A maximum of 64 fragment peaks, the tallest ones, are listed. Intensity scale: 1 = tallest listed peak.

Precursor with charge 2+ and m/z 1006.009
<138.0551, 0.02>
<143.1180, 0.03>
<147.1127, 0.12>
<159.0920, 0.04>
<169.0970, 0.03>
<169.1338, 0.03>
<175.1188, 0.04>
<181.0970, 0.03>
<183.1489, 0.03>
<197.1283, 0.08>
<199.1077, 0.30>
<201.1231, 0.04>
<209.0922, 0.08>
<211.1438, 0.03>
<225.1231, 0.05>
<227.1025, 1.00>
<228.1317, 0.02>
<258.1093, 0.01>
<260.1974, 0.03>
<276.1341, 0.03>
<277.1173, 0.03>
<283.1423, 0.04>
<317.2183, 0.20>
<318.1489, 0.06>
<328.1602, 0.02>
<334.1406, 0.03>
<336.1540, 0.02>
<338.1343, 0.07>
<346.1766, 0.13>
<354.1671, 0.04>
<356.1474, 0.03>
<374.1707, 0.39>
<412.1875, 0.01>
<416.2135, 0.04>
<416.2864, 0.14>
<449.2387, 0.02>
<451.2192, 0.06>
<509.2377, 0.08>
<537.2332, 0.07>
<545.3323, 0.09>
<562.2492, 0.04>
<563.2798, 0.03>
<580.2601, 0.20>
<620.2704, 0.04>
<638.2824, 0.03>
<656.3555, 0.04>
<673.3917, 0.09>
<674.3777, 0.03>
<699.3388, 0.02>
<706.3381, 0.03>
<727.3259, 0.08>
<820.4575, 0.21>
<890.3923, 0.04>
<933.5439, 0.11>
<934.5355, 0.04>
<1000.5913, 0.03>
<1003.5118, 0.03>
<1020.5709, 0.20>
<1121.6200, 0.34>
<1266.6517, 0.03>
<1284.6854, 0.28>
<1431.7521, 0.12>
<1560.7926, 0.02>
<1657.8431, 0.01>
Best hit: [Gln->pyro-Glu]-QLEPEFYTSLFQEVGLK
Reliability: 99%
Also possible: n/a
Precursor neutral mass: 2010.003 Da
Interpreted peaks: 147.1127 = y1, 197.1283 = a2, 199.1077 = int. EP-CO, 201.1231 = int. SL, 209.0922 = int. EP-H2O, 225.1231 = b2, 227.1025 = int. EP, 258.1093 = int. QE, 260.1974 = y2, 276.1341 = int. FQ, 277.1173 = int. EF, 317.2183 = y3, 336.1540 = b3-H2O, 338.1343 = int. EPE-H2O, 354.1671 = b3, 356.1474 = int. EPE, 374.1707 = int. PEF, 412.1875 = int. FYT, 416.2864 = y4, 449.2387 = int. TSLF, 451.2192 = b4, 537.2332 = int. PEFY, 545.3323 = y5, 562.2492 = b5-H2O, 580.2601 = b5, 638.2824 = int. PEFYT, 656.3555 = y6-NH3, 673.3917 = y6, 699.3388 = a6, 727.3259 = b6, 820.4575 = y7, 890.3923 = b7, 933.5439 = y8, 1020.5709 = y9, 1121.6200 = y10, 1284.6854 = y11, 1431.7521 = y12, 1560.7926 = y13, 1657.8431 = y14

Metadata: Sample: Homo sapiens. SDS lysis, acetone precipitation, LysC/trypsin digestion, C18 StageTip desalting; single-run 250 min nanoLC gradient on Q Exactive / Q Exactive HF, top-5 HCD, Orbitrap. Conditions of this sample: material: cell line; strain: COV318. The protease used was trypsin. Fragmentation method: HCD.